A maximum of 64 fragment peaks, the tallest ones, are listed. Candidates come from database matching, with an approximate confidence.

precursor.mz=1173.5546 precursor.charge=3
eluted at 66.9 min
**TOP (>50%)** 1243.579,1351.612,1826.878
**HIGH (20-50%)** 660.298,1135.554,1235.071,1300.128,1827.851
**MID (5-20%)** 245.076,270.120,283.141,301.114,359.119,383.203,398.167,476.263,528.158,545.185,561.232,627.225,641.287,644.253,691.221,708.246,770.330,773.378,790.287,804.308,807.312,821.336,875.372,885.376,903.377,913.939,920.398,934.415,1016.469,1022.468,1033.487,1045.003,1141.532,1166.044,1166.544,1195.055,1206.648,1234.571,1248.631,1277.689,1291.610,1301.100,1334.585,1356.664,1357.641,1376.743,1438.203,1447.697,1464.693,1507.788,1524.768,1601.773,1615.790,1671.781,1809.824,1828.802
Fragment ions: 270.120 -> y2, 383.203 -> y3, 641.287 -> y5, 770.330 -> y6, 1351.612 -> y11, 1464.693 -> y12, 1601.773 -> y13, 1826.878 -> y15, 913.939 -> y15^2, 1045.003 -> y17^2, 1166.544 -> y19^2, 1195.055 -> y20^2, 1243.579 -> y21^2, 1300.128 -> y22^2, 1356.664 -> y23^2, 1438.203 -> y24^2, 644.253 -> b6, 807.312 -> b7, 920.398 -> b8, 1033.487 -> b9, 1334.585 -> y11-NH3, 1809.824 -> y15-NH3, 1234.571 -> y21-H2O^2, 1235.071 -> y21-NH3^2, 1291.610 -> y22-NH3^2, 627.225 -> b6-NH3, 790.287 -> b7-NH3, 903.377 -> b8-NH3, 245.076 -> internal DE, 283.141 -> internal PGQ, 301.114 -> internal ENG, 359.119 -> internal DEN, 398.167 -> internal PGQD, 476.263 -> internal PQHI, 561.232 -> internal PGQDY, 660.298 -> internal PGQDYV
Shortlist:
  VDENGEYILPGQDYVPQHIPLQQDEEELNH | very strong
Chemical formula: C154H228N40O55 | Calculated monoisotopic mass: 3517.6274 Da | Share of listed intensity explained: 67% | Cleavages seen: 15 of 29 | Neutral mass: 3517.642 Da

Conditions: Organism: Maribacter sp. MAR_2009_72. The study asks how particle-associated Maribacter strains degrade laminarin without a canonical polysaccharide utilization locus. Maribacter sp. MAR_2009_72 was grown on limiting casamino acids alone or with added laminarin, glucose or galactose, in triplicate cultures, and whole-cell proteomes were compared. Sample details: strain: MAR_2009_72 (DSM 29384); material: cells; medium: HaHa_100V with 0.3 g/L casamino acids; treatment: galactose; dose: 2 g/L; time: harvest at OD600 0.25. Proteins were digested with trypsin. Precursors were fragmented using HCD; instrument: Q Exactive HF.